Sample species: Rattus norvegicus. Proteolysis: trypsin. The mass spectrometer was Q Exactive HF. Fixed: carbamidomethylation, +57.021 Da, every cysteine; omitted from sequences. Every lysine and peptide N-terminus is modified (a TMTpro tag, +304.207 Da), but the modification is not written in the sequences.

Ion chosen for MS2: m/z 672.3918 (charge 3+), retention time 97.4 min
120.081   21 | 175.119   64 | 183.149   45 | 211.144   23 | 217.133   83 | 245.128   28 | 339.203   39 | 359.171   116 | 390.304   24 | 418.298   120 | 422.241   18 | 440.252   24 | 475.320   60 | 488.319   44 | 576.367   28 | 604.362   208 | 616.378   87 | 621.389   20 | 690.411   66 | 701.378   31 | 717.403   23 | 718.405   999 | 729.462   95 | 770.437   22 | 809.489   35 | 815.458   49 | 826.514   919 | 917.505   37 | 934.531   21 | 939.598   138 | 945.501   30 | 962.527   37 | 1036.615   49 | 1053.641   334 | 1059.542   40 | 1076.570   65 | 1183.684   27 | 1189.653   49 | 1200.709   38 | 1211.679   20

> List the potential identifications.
{"IGENPFNLPLQTLVR": "99%"}

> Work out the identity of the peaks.
y1 (175.12), y4 (488.32), y5 (616.38), y6 (729.46), y7 (826.51), y8 (939.60), y9 (1053.64), y10 (1200.71), b1 (418.30), b2 (475.32), b3 (604.36), b4 (718.41), b5 (815.46), b6 (962.53), b7 (1076.57), b8 (1189.65), y7-NH3 (809.49), y9-NH3 (1036.62), y10-NH3 (1183.68), b4-NH3 (701.38), b6-NH3 (945.50), b7-NH3 (1059.54), a1 (390.30), a3 (576.37), a4 (690.41), a6 (934.53), int. LP-CO (183.15), int. LP (211.14), int. PF-CO (217.13), int. PF (245.13), int. PLQ (339.20), int. NPF (359.17), int. PLQT (440.25), immonium F (120.08)

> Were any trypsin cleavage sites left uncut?
No site was missed.